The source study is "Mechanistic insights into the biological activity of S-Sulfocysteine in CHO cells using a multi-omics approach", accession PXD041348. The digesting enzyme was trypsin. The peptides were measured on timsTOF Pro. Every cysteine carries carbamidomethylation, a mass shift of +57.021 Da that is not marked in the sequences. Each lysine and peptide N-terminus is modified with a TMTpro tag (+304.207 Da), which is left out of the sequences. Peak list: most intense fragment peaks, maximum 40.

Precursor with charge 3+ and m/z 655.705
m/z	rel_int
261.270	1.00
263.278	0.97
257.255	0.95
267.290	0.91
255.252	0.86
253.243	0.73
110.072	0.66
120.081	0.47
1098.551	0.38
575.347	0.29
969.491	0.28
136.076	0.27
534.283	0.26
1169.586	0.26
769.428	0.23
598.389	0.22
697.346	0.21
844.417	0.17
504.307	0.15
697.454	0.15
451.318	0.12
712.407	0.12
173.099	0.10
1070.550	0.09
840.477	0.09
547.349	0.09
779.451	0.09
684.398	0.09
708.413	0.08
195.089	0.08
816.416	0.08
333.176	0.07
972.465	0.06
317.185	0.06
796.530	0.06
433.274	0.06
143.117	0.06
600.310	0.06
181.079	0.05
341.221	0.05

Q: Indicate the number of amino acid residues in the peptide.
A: Residues: 13.

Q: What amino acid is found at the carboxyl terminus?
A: K, that is, lysine.

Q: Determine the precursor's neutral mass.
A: 1964.093 Da [(m/z − 1.00728) × 3].

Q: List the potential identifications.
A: AQAHGAEEAVVFK (99%)

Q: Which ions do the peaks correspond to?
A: imm(H) 110.07, imm(F) 120.08, y(1) 451.32, b(2) 504.31, a(3) 547.35, b(3) 575.35, y(2) 598.39, y(3) 697.45, b(4) 712.41, b(5) 769.43, y(4) 796.53, b(6) 840.48, b(7) 969.49, a(8) 1070.55, b(8) 1098.55, b(9) 1169.59

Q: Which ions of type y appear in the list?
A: y1, y2, y3 and y4.

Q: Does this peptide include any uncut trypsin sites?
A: None were missed.

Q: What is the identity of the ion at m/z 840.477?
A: m/z 840.477 is assigned as b(6), that is, the first 6 residues (AQAHGA), charge 1+.

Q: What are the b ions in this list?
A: b2, b3, b4, b5, b6, b7, b8 and b9.